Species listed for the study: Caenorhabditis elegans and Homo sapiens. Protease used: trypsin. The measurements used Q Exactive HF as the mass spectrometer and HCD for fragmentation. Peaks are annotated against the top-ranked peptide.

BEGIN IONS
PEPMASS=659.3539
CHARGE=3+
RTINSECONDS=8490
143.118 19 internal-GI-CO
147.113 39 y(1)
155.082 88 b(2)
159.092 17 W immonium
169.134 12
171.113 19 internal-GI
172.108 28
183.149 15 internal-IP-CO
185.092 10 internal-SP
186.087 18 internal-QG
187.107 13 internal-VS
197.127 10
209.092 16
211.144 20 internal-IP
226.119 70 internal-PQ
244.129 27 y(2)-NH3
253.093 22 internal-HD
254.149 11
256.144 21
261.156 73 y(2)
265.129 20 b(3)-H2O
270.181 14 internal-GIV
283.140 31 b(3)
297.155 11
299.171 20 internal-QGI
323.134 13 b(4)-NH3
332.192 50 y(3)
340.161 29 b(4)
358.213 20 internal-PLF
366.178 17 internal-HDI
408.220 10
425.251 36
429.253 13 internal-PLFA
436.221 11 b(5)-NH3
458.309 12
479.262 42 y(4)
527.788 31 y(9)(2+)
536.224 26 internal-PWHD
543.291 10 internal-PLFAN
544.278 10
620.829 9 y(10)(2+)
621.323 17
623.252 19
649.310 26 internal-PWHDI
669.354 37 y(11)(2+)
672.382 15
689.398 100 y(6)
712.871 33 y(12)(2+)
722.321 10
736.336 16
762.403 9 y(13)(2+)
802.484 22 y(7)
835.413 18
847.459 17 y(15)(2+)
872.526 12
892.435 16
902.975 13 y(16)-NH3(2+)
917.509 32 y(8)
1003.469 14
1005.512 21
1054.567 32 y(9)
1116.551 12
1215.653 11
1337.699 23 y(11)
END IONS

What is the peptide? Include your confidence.
1. GPQGIVSPWHDIPLFANK [secure, 99%]

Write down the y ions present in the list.
y1, y2, y3, y4, y6, y7, y8, y9, y10, y11, y12, y13 and y15.